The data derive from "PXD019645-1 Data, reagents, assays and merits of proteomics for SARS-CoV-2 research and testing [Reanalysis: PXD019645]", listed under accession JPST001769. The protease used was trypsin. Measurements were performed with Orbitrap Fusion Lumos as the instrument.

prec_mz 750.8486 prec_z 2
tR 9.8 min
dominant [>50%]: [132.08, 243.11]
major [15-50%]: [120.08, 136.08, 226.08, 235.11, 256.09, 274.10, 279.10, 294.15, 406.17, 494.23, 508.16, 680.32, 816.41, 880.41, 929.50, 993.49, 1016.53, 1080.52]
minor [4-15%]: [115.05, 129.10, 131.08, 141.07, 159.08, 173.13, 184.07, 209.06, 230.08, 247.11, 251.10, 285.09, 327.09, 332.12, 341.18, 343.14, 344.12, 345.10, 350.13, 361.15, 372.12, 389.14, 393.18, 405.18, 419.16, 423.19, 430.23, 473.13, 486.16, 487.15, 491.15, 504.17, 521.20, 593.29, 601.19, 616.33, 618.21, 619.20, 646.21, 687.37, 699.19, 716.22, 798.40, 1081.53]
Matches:
* ASDFSLEASVAEM[+15.9949]K - 0.99
Mods: oxidation on M13
Molecular formula: C63H101N15O25S
Theoretical neutral mass: 1499.6814 Da
Mass error: +0.8 ppm
Intensity explained: 41%
Labelled peaks:
| m/z | ion |
|---|---|
| 120.08 | imm F |
| 129.10 | y1-H2O |
| 131.08 | a2 |
| 141.07 | b2-H2O |
| 159.08 | b2 |
| 256.09 | b3-H2O |
| 274.10 | b3 |
| 294.15 | y2 |
| 332.12 | SDF-H2O internal |
| 350.13 | SDF internal |
| 405.18 | y3-H2O |
| 406.17 | y3-NH3 |
| 423.19 | y3 |
| 430.23 | y4-CH4SO |
| 494.23 | y4 |
| 593.29 | y5 |
| 616.33 | y6-CH4SO |
| 680.32 | y6 |
| 687.37 | y7-CH4SO |
| 816.41 | y8-CH4SO |
| 880.41 | y8 |
| 929.50 | y9-CH4SO |
| 993.49 | y9 |
| 1016.53 | y10-CH4SO |
| 1080.52 | y10 |